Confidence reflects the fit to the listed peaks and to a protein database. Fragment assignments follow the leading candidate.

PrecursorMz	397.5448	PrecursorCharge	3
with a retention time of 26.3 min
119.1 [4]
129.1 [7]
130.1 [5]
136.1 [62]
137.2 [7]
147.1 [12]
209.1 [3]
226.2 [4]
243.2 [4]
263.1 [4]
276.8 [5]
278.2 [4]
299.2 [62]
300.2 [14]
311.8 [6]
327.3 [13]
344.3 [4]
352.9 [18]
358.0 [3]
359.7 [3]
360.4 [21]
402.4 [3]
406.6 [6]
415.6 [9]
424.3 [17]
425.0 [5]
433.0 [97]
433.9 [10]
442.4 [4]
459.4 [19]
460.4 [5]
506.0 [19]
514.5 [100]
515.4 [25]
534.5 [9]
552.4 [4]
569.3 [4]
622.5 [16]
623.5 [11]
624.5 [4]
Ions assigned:
  147.1 y1
  360.4 y3
  459.4 y4
  622.5 y5
  311.8 y5++
  433.0 y7++
  514.5 y8++
  327.3 b2
  569.3 b4
  299.2 a2
  424.3 b3-NH3 or y7-NH3++
  136.1 immonium Y
  460.4 y4 13C
Best hit: YYNKYVNVK
How sure: 99%
Formula: C57H83N13O15
Calculated monoisotopic mass: 1189.6132 Da
Bond coverage: 6 of 8
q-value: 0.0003
Order taken from the database: N3-K4, N7-V8

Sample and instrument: In terms of species, the sample is from Sus scrofa domesticus. Recorded for this sample: strain: Pietrain; material: epididymal spermatozoa; health: mature fertile; fraction: gel band 18; extract: SDS extraction, SDS-PAGE in-gel tryptic digest. Protease: trypsin. MS/MS on LTQ Orbitrap Velos, fragmentation by CID. Fragment tolerance: 0.5 m/z.